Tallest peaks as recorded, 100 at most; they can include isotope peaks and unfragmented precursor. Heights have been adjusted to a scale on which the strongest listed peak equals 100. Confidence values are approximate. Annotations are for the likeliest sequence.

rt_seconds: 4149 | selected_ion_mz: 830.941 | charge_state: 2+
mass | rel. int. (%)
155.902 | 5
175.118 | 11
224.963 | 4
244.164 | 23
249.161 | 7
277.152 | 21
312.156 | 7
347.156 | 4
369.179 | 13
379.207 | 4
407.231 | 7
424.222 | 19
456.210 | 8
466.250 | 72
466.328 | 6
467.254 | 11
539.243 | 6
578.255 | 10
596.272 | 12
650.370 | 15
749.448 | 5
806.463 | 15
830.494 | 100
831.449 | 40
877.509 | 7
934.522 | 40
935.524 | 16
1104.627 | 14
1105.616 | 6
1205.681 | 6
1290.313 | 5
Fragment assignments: 175.118 is y(1) +R, 466.250 is y(4) +PHG, 650.370 is y(6) +AI, 749.448 is y(7) +V, 806.463 is y(8) +G, 877.509 is y(9) +A, 934.522 is y(10) +G, 1104.627 is y(12) +GL, 1205.681 is y(13) +T, 312.156 is b(3) +[Glu->pyro-Glu]-ESL, 369.179 is b(4) +G, 456.210 is b(5) +S, 539.243 is b(6)-18, 596.272 is b(7)-18, 467.254 is y(4) M+1, 935.524 is y(10) M+1
Interpretation: [Glu->pyro-Glu]-ESLGSTGLGAGVAIPHGR (0.70)
Measured neutral mass: 1659.867 Da

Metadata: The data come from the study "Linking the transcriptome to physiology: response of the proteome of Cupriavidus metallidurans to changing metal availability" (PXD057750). Sample from Cupriavidus metallidurans CH34. The protease used was trypsin. MS2 spectra: HCD, acquired on Orbitrap Exploris 480.